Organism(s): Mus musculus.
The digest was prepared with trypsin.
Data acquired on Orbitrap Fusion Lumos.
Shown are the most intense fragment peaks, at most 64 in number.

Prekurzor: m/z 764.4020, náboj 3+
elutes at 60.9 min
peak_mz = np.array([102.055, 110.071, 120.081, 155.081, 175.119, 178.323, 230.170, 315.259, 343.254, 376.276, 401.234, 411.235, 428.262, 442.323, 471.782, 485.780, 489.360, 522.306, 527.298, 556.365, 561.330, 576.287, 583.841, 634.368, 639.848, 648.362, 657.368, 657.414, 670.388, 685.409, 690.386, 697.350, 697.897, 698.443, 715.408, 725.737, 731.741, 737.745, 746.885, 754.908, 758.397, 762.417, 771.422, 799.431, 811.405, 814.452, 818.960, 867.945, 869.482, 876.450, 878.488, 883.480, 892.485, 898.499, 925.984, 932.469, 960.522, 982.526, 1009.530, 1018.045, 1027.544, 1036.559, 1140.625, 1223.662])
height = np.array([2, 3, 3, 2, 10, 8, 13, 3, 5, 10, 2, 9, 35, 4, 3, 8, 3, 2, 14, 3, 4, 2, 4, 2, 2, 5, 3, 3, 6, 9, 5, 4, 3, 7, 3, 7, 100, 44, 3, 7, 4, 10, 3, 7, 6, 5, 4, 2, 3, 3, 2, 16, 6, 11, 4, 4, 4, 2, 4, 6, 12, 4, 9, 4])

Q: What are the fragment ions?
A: 175.12: y1 +R | 428.26: y4 +PGV | 670.39: y6 +IE | 799.43: y7 +E | 898.50: y8 +V | 1027.54: y9 +E | 1140.63: y10 +L | 343.25: b1 +(+229.16)-L | 442.32: b2 +V | 556.37: b3 +N | 685.41: b4 +E | 814.45: b5 +E | 485.78: b6²⁺ +R | 576.29: b7²⁺ +T(+79.97) | 697.35: b9²⁺ +LE | 746.89: b10²⁺ +V | 811.41: b11²⁺ +E | 867.95: b12²⁺ +I | 932.47: b13²⁺ +E | 411.24: y4-NH3 | 1009.53: y9-H2O | 1223.66: y11-H3PO4 | 690.39: y12-H3PO4²⁺ | 754.91: y13-H3PO4²⁺ | 876.45: y15-H3PO4²⁺ | 925.98: y16-H3PO4²⁺ | 527.30: b7-H3PO4²⁺ | 583.84: b8-H3PO4²⁺ | 648.36: b9-H3PO4²⁺ | 697.90: b10-H3PO4²⁺ | 762.42: b11-H3PO4²⁺ | 818.96: b12-H3PO4²⁺ | 883.48: b13-H3PO4²⁺ | 960.52: b15-H3PO4²⁺ | 315.26: a1 | 657.41: a4 | 731.74: precursor-H3PO4³⁺ | 758.40: precursor-H2O³⁺ | 155.08: internal PG | 102.06: Imm-E | 230.17: tag ion

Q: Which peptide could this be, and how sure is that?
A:
#1 (+229.16)-LVNEERT(+79.97)LEVEIEPGVR	0.99

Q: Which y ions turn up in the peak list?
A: y1, y4, y6, y7, y8, y9 and y10.

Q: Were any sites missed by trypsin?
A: 1 missed, following R6.

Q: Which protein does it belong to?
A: DnaJ homolog subfamily B member 11 (Dnajb11, Q99KV1), residues 201 to 217.